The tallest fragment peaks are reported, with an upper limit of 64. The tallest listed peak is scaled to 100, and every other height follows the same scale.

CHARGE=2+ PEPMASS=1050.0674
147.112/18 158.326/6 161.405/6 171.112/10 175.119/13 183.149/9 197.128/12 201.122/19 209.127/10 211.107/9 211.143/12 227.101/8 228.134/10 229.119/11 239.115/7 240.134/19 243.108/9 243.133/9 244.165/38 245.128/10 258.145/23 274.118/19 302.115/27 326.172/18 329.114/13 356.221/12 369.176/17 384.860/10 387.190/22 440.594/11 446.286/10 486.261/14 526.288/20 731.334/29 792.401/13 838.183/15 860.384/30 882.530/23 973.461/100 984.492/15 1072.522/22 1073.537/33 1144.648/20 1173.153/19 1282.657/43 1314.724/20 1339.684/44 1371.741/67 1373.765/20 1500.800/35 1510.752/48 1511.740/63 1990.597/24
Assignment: ISGLEVEGPTSFPVESLIPK (90%)
Theoretical neutral mass: 2098.1198 Da | Precursor mass error: +0.2 ppm | Backbone bonds with an ion: 8 of 19 | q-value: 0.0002 | Protein: Homoserine dehydrogenase (HOM6, Q5AIA2) | Location: 228-247 | Species: Candida albicans | Observed mass: 2098.120 Da | Order not fixed by the main ion series: I1-S2, L4-V6, P9-F12, P13-I18
Peak annotations:
ion	m/z
y13	1371.74
y2	244.17
y14	1500.80
y8	882.53
b3	258.15
int(PVESL)	526.29
y12	1314.72
b3-H2O	240.13
b2	201.12
int(PVE)	326.17
y1	147.11
Looks chimeric with: DWASQGNGPLVLEYETYR, charge 2, m/z 1049.50; its peaks: y1 175.12, b2 302.12, y5 731.33, y7 973.46, y8 1072.52, y10 1282.66, y11 1339.68, y13 1510.75

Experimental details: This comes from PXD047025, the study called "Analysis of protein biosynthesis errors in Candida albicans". The sample under study is from Candida albicans. Sample conditions: strain: T0; genotype: wild type; material: cells; medium: YPD; time: exponential phase (OD 1.0-1.5). Proteins were proteolysed with trypsin. The data come from Q Exactive.